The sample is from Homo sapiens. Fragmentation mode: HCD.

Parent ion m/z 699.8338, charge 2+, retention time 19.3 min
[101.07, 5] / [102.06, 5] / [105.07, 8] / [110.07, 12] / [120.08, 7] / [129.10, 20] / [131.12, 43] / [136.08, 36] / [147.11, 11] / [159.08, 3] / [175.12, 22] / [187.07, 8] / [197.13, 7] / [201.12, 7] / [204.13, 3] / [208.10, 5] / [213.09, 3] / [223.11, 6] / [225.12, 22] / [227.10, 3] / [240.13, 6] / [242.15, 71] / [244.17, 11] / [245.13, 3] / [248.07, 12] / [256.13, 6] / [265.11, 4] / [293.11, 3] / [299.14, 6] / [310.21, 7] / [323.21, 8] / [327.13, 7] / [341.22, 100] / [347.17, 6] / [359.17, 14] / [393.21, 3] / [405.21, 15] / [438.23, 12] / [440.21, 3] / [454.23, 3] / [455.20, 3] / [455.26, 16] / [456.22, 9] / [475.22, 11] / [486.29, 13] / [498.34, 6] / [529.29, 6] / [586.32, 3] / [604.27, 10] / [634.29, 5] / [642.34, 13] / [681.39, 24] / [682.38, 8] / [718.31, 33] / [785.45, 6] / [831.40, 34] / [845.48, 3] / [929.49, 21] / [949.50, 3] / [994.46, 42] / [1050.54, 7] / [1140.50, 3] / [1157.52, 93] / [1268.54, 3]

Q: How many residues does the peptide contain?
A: 11 residues long.

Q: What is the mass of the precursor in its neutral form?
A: 1397.653 Da. Working: subtract the proton mass 1.00728 from the m/z, then multiply by 2.

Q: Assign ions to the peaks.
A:
175.12,y1 +R
347.17,y3 +GD
475.22,y4 +Q
604.27,y5 +E
718.31,y6 +N
831.40,y7 +L
994.46,y8 +Y
1157.52,y9 +Y
242.15,b2 +LQ
405.21,b3 +Y
1140.50,y9-NH3
634.29,y10-H2O(2+)
225.12,b2-NH3
299.14,internal-YY-CO
327.13,internal-YY
101.07,Q immonium
102.06,E immonium
136.08,Y immonium

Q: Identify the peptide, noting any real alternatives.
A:
- LQYYLNEQGDR [99%]

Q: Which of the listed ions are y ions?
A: y1, y3, y4, y5, y6, y7, y8 and y9.

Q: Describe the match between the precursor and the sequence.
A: theoretical_mz=699.8360; error=-3.2 ppm.